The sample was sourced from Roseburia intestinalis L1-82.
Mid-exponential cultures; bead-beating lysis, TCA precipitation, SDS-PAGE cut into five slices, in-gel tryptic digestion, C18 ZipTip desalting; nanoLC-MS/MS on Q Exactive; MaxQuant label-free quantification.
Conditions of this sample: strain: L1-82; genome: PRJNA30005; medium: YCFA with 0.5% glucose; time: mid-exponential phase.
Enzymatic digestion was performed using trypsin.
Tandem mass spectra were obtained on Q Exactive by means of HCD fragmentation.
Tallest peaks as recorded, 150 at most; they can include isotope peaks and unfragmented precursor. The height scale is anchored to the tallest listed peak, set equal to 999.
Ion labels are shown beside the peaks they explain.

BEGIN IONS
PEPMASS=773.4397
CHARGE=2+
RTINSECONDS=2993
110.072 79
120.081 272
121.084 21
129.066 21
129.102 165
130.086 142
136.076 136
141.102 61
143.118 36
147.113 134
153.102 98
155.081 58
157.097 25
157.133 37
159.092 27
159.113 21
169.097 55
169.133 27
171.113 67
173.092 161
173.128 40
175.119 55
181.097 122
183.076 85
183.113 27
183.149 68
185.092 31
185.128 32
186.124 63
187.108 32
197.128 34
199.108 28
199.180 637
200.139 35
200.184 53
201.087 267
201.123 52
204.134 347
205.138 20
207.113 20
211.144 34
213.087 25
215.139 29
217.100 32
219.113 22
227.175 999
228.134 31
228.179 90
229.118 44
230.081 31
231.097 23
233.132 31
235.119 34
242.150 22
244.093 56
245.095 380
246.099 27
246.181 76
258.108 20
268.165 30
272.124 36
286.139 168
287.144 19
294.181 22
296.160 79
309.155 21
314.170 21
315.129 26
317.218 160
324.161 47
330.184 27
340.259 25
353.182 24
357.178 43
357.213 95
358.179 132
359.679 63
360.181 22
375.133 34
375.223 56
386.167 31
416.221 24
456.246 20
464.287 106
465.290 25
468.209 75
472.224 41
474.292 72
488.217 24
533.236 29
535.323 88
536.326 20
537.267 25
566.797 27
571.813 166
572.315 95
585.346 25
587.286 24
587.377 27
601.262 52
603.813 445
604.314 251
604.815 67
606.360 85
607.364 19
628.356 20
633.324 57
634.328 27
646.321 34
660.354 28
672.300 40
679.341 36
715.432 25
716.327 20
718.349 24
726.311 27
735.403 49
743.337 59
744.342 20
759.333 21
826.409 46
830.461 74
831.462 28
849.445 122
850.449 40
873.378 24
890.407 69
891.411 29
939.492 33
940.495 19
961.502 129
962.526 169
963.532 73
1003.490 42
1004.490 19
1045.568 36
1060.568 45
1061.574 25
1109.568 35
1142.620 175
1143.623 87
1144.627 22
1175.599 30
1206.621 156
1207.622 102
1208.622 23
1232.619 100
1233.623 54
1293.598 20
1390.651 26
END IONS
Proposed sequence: unknown